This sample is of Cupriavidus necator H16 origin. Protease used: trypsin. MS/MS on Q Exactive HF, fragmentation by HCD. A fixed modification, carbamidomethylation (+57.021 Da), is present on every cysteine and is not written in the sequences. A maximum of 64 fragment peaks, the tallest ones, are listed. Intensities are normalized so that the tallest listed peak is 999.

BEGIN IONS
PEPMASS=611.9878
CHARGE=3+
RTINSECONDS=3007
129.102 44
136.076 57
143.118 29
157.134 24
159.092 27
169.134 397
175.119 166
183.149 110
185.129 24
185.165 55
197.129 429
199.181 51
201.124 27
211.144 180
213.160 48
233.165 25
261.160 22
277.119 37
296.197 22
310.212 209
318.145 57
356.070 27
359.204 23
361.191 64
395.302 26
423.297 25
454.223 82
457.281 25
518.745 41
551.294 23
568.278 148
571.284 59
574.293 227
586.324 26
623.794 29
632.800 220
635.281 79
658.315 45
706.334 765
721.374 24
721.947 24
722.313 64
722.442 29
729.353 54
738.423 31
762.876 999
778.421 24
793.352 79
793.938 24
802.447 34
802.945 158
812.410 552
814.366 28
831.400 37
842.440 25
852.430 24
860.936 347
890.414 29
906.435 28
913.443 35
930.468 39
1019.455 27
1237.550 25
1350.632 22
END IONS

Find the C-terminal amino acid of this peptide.
Arginine (R).

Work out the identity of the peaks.
m/z 175.119: y1
m/z 721.374: y6
m/z 361.191: y6++
m/z 454.223: y8++
m/z 518.745: y9++
m/z 568.278: y10++
m/z 632.800: y11++
m/z 706.334: y12++
m/z 762.876: y13++
m/z 812.410: y14++
m/z 860.936: y15++
m/z 574.293: y15+++
m/z 211.144: b2
m/z 310.212: b3
m/z 423.297: b4
m/z 890.414: y8-NH3
m/z 1019.455: y9-NH3
m/z 623.794: y11-H2O++
m/z 852.430: y15-NH3++
m/z 183.149: a2
m/z 395.302: a4
m/z 169.134: PV-CO internal
m/z 185.165: VI-CO internal
m/z 197.129: PV internal
m/z 213.160: VI internal
m/z 233.165: IF-CO internal
m/z 261.160: IF internal
m/z 277.119: FE internal
m/z 457.281: PVIF internal
m/z 586.324: PVIFE internal

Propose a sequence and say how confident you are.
{"IPVIFEVEGEAGFRDR": "high"}